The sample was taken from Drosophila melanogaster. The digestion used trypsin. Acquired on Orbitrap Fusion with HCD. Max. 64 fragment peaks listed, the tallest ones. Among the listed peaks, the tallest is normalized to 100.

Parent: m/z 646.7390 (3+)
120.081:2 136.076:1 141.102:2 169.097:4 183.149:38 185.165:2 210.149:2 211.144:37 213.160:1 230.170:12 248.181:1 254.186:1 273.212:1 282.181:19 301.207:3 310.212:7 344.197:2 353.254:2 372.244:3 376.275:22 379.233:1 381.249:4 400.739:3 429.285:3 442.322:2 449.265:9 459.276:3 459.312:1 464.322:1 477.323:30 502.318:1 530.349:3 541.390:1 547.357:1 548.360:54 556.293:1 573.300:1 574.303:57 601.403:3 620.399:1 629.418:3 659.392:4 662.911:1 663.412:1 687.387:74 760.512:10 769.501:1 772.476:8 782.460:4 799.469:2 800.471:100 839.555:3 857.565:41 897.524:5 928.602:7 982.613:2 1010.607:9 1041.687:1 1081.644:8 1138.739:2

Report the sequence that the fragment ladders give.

Precursor at m/z 646.7390 and 3+, hence neutral mass 1937.195 Da.

y ladder, read from the C-terminal end, beginning with water plus a proton (19.018):
y1 376.275: +357.257 = K(+229.16)
y2 477.323: +101.048 = T
y3 548.360: +71.037 = A
y5 760.512: +212.152 = a gap that may be L/I + V (this step gives no order)
y6 857.565: +97.053 = P
y7 928.602: +71.037 = A
y8 1041.687: +113.085 = L/I
y9 1138.739: +97.052 = P
Delta mass, final y ion to intact peptide (MH+): 799.46 = a gap (residues unknown)

b ladder as read from the N-terminus, with a proton (1.007) as the base:
b1 301.207: +300.200 = A with the terminal +229.16
b2 372.244: +71.037 = A
b3 459.276: +87.032 = S
b4 574.303: +115.027 = D
b5 687.387: +113.084 = L/I
b6 800.471: +113.084 = L/I
b7 897.524: +97.053 = P
b8 1010.607: +113.083 = L/I
b9 1081.644: +71.037 = A

From these steps alone: [TMT6plex]-AASDLLPLAP[212.152 Da]ATK[TMT6plex]. Any L could be I.

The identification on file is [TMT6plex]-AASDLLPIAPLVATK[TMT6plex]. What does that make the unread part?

212.152 = LV (calculated 212.152)
The peptide's calculated mass is 1937.197 Da.

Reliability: near certain, 99%
What each peak is:
376.275	y1
477.323	y2
548.360	y3
760.512	y5
857.565	y6
429.285	y6 2+
928.602	y7
1041.687	y8
1138.739	y9
301.207	b1
372.244	b2
459.276	b3
574.303	b4
687.387	b5
800.471	b6
897.524	b7
1010.607	b8
1081.644	b9
459.312	y2-H2O
530.349	y3-H2O
629.418	y4-H2O
839.555	y6-H2O
556.293	b4-H2O
782.460	b6-H2O
273.212	a1
659.392	a5
772.476	a6
982.613	a8
141.102	int(AP-CO)
169.097	int(AP)
183.149	int(LP-CO)
185.165	int(LV-CO)
211.144	int(LP)
213.160	int(LV)
282.181	int(PIA)
310.212	int(PLV)
379.233	int(PIAP)
381.249	int(APLV)
230.170	cleaved tag